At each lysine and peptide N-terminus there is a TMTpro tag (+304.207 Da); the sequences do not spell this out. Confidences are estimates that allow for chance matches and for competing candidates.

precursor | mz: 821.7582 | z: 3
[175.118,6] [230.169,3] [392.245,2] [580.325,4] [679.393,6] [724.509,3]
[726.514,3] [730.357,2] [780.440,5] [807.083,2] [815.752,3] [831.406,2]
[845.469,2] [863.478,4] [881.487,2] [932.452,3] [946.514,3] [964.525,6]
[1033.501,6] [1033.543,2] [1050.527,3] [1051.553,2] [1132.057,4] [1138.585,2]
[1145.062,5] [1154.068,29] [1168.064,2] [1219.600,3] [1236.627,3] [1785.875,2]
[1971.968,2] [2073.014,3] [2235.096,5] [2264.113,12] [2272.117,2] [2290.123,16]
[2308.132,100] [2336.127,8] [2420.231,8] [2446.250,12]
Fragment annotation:
mz,ion
175.118,y1
1050.527,y10
1236.627,y12
392.245,b1
580.325,b3
679.393,b4
780.440,b5
881.487,b6
730.357,y7-NH3
831.406,y8-NH3
932.452,y9-NH3
1033.501,y10-NH3
1219.600,y12-NH3
863.478,b6-H2O
964.525,b7-H2O
1051.553,b8-H2O
1138.585,b9-H2O
1971.968,b18-NH3
2272.117,b21-NH3
815.752,parent-H2O+++
Hits:
1) STSVTTTSSASVTTTSNASGRR [0.90]
Elemental formula: C91[13C]7H172N30[15N]2O41
Calculated mass: 2462.2533 Da
Precursor error: -0.2 ppm
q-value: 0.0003
Measured neutral mass: 2462.253 Da
Residues the ladder does not order: T2-S3, T7-A10, S11-V12, T13-R21

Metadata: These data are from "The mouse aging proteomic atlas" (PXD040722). The sample analysed here came from Mus musculus. The sample: strain: C57BL/6J; genotype: wild type; mixed in run: ages 6, 15, 24 and 30 months. For digestion, trypsin was used. Run on Orbitrap Fusion Lumos.